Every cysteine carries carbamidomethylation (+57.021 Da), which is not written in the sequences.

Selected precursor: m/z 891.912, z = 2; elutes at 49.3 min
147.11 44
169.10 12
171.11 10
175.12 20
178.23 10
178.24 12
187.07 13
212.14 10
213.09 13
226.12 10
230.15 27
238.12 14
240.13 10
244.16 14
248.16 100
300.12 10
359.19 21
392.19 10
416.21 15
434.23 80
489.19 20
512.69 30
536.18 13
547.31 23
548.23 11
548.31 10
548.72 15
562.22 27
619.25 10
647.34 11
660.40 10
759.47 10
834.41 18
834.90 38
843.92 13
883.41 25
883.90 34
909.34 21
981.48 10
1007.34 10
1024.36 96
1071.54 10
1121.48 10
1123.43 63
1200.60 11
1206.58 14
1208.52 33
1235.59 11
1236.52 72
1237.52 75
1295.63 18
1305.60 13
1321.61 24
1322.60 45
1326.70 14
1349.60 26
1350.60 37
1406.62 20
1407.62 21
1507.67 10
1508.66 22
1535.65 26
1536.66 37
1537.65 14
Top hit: N[+0.9840]GCRPYCDVLIGETK (98%)
Mods: deamidation on N1
Intensity explained: 67%
Backbone bonds with an ion: 10 of 14
Source protein: Auxilin (Dnajc6, Q80TZ3)
Species: Mus musculus
Peak assignments:
mz,ion
147.11,y1
248.16,y2
434.23,y4
547.31,y5
660.40,y6
759.47,y7
834.41,y14²⁺
489.19,b4
909.34,b7
1024.36,b8
512.69,b8²⁺
1123.43,b9
562.22,b9²⁺
1236.52,b10
1349.60,b11
1406.62,b12
1535.65,b13
230.15,y2-H2O
359.19,y3-H2O
416.21,y4-H2O
1007.34,b8-NH3
1208.52,a10
1321.61,a11
1507.67,a13
171.11,internal IG
187.07,internal GE
536.18,internal PYCD
1237.52,b10 isotope
1350.60,b11 isotope
1407.62,b12 isotope
1536.66,b13 isotope

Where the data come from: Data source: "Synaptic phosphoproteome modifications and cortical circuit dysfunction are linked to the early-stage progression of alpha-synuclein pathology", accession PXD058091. The sample was prepared from Mus musculus. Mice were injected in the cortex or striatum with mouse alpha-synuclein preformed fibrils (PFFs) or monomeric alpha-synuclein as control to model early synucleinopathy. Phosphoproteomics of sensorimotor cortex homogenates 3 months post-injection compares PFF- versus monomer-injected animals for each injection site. For digestion, trypsin was used. The fragmentation method was HCD, and the measurements were made on Orbitrap Fusion Lumos.